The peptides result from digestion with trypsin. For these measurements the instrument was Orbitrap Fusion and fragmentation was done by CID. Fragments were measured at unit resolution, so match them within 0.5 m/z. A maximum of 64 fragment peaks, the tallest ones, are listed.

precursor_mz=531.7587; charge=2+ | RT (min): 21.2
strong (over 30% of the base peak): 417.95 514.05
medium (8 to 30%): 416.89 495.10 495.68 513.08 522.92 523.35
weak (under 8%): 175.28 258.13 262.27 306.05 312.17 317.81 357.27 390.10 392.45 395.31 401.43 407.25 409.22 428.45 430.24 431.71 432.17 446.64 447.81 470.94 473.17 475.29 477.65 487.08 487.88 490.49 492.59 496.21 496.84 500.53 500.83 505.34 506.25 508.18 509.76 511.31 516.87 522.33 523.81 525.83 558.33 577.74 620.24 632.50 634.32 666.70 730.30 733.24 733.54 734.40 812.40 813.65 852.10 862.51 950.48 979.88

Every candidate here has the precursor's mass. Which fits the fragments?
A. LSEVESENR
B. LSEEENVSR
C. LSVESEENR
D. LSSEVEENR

Result: A, LSEVESENR. A count of matched b and y ions gives 10 for A, 6 for B, 7 for C and 6 for D.

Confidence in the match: 99%
Peak annotations: y3 at 417.95 | precursor-H2O²⁺ at 522.92 | y5 at 634.32 | b3-H2O at 312.17 | y4 at 505.34 | y7 at 862.51 | b5 at 558.33 | y4 13C at 506.25 | y1 at 175.28